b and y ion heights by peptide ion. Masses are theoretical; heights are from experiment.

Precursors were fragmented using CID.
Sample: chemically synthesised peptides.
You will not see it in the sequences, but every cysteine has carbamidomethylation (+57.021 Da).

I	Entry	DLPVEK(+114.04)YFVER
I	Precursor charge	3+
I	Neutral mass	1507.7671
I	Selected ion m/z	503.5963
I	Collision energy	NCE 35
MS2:
202.119  2.0 <y3^2>, 229.118  12.0 <b2>, 275.653  2.0 <y4^2>, 304.162  2.0 <y2>, 357.184  2.0 <y5^2>
403.230  6.0 <y3>, 425.239  2.0 <b4>, 478.253  4.0 <y6^2>, 480.245  3.0 <b7^2>, 542.775  2.0 <y7^2>
550.298  7.0 <y4>, 554.282  7.0 <b5>, 592.309  2.0 <y8^2>, 603.314  2.0 <b9^2>, 640.835  100.0 <y9^2>
713.362  1.0 <y5>

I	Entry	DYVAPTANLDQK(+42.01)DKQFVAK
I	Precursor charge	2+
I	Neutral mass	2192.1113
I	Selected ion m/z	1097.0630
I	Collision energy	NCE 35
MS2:
378.166  7.0 <b3>, 449.203  4.0 <b4>, 464.287  6.0 <y4>, 592.345  5.0 <y5>, 718.341  4.0 <b7>
720.440  22.0 <y6>, 738.396  2.0 <y12^2>, 773.915  6.0 <y13^2>, 832.384  2.0 <b8>, 835.467  8.0 <y7>
865.423  4.0 <b15^2>, 872.965  100.0 <y15^2>, 908.484  69.0 <y16^2>, 938.957  5.0 <b16^2>, 945.468  6.0 <b9>
958.018  16.0 <y17^2>, 988.492  5.0 <b17^2>, 1005.573  7.0 <y8>, 1024.010  4.0 <b18^2>, 1039.549  78.0 <y18^2>
1060.495  8.0 <b10>, 1133.631  22.0 <y9>, 1188.553  2.0 <b11>, 1248.658  23.0 <y10>, 1358.659  4.0 <b12>
1361.742  10.0 <y11>, 1473.686  8.0 <b13>, 1475.785  17.0 <y12>, 1546.822  7.0 <y13>, 1601.781  2.0 <b14>
1647.870  5.0 <y14>, 1729.839  3.0 <b15>, 1744.923  37.0 <y15>, 1815.960  5.0 <y16>, 1876.908  5.0 <b16>
1975.976  6.0 <b17>

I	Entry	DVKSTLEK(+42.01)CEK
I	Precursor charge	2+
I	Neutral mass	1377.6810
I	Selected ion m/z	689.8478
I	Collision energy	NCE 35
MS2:
276.155  2.0 <y2>, 343.198  4.0 <b3>, 430.230  11.0 <b4>, 436.186  8.0 <y3>, 531.277  5.0 <b5>
582.800  97.0 <y9^2>, 606.292  24.0 <y4>, 616.795  2.0 <b10^2>, 632.334  99.0 <y10^2>, 644.361  10.0 <b6>
735.334  24.0 <y5>, 773.404  6.0 <b7>, 848.418  24.0 <y6>, 943.509  6.0 <b8>, 949.466  33.0 <y7>
1036.498  100.0 <y8>, 1103.540  3.0 <b9>, 1164.593  6.0 <y9>, 1232.583  8.0 <b10>

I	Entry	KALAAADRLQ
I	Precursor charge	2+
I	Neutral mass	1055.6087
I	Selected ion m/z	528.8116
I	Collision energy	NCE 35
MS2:
200.139  8.0 <b2>, 260.160  4.0 <y2>, 313.223  12.0 <b3>, 384.261  29.0 <b4>, 399.235  10.0 <b8^2>
416.262  24.0 <y3>, 429.246  2.0 <y8^2>, 455.298  40.0 <b5>, 464.764  9.0 <y9^2>, 531.289  10.0 <y4>
602.326  67.0 <y5>, 641.362  14.0 <b7>, 673.363  100.0 <y6>, 744.400  86.0 <y7>, 797.463  6.0 <b8>
857.484  79.0 <y8>, 910.547  19.0 <b9>, 928.521  77.0 <y9>

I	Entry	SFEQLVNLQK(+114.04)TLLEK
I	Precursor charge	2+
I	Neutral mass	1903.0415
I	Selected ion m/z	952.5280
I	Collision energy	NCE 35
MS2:
276.155  2.0 <y2>, 364.150  4.0 <b3>, 389.239  12.0 <y3>, 492.209  6.0 <b4>, 502.324  10.0 <y4>
543.830  1.0 <y8^2>, 600.851  1.0 <y9^2>, 603.371  22.0 <y5>, 605.293  17.0 <b5>, 650.385  1.0 <y10^2>
704.361  14.0 <b6>, 706.927  3.0 <y11^2>, 770.956  3.0 <y12^2>, 814.954  2.0 <b13^2>, 818.404  7.0 <b7>
835.478  6.0 <y13^2>, 845.509  25.0 <y6>, 879.475  2.0 <b14^2>, 909.012  2.0 <y14^2>, 931.488  15.0 <b8>
973.568  22.0 <y7>, 1059.547  6.0 <b9>, 1086.652  24.0 <y8>, 1200.695  100.0 <y9>, 1299.763  48.0 <y10>
1301.685  8.0 <b10>, 1402.733  3.0 <b11>, 1412.847  15.0 <y11>, 1515.817  6.0 <b12>, 1540.906  2.0 <y12>
1628.901  8.0 <b13>, 1757.943  3.0 <b14>

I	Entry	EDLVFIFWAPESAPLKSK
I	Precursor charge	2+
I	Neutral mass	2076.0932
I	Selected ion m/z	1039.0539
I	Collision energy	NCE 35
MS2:
358.161  5.0 <b3>, 362.240  3.0 <y3>, 457.229  5.0 <b4>, 475.324  4.0 <y4>, 478.774  2.0 <y9^2>
514.293  1.0 <y10^2>, 572.377  17.0 <y5>, 604.298  8.0 <b5>, 607.332  2.0 <y11^2>, 643.414  5.0 <y6>
717.382  13.0 <b6>, 730.446  11.0 <y7>, 737.409  5.0 <y13^2>, 810.943  12.0 <y14^2>, 859.488  4.0 <y8>
860.477  6.0 <y15^2>, 864.450  9.0 <b7>, 917.019  21.0 <y16^2>, 922.485  1.0 <b16^2>, 956.541  100.0 <y9>
966.001  4.0 <b17^2>, 974.533  9.0 <y17^2>, 1027.578  42.0 <y10>, 1050.530  4.0 <b8>, 1121.567  18.0 <b9>
1213.658  48.0 <y11>, 1218.619  2.0 <b10>, 1347.662  2.0 <b11>, 1360.726  63.0 <y12>, 1434.694  1.0 <b12>
1473.810  14.0 <y13>, 1505.731  3.0 <b13>, 1620.878  10.0 <y14>